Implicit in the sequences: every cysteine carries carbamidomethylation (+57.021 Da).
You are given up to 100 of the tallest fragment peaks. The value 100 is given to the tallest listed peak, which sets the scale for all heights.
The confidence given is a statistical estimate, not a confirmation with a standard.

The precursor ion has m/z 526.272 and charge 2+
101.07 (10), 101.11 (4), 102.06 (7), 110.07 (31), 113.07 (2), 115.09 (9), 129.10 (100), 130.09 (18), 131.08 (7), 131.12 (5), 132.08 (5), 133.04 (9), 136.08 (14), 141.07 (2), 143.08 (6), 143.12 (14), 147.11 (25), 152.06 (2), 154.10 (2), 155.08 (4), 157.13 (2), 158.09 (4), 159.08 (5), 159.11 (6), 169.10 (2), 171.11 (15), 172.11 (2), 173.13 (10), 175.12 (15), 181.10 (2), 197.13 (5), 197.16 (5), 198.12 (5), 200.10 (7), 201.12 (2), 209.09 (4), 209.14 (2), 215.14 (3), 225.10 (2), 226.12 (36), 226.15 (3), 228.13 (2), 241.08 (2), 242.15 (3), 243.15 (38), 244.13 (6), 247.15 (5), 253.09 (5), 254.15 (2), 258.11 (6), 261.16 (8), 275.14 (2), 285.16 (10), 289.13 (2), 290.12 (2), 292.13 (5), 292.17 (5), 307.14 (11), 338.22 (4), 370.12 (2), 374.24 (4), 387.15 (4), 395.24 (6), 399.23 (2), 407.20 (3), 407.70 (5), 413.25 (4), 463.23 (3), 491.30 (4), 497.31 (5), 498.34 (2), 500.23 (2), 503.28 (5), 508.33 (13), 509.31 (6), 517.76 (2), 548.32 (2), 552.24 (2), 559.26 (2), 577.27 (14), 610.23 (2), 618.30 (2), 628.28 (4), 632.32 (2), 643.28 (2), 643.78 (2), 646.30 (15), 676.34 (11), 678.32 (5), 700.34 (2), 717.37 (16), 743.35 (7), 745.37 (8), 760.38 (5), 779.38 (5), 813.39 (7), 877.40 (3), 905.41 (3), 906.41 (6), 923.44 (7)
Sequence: KYQEELNK
Est. probability: 99%
Alternative assignments: none
Chemical formula: C46H74N12O16 | Monoisotopic mass: 1050.5346 Da | Explained intensity: 38% | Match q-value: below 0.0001 | Protein: F-actin-capping protein subunit alpha (fac-1, Q9P5K9) | Protein positions: 221-228 | Organism: Neurospora crassa | Observed mass: 1050.529 Da
Annotated peaks: 101.07 [imm(Q)] | 101.11 [a1] | 102.06 [imm(E)] | 129.10 [y1-H2O] | 130.09 [y1-NH3] | 136.08 [imm(Y)] | 147.11 [y1] | 243.15 [y2-H2O] | 244.13 [y2-NH3] | 261.16 [y2] | 275.14 [b4 2+] | 292.17 [b2] | 374.24 [y3] | 503.28 [y4] | 517.76 [precursor-NH3 2+] | 632.32 [y5] | 678.32 [b5] | 743.35 [y6-NH3] | 760.38 [y6] | 906.41 [y7-NH3] | 923.44 [y7]

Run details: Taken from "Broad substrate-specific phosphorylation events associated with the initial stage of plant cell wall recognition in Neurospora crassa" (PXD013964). In terms of species, the sample is from Neurospora crassa. Experimental condition: strain: FGSC 2489; genotype: wild type; medium: Vogel's salts, pre-grown on 2% sucrose; treatment: D-xylose; dose: 2 mM; time: 2 minute. Protease: trypsin. The instrument was Q Exactive.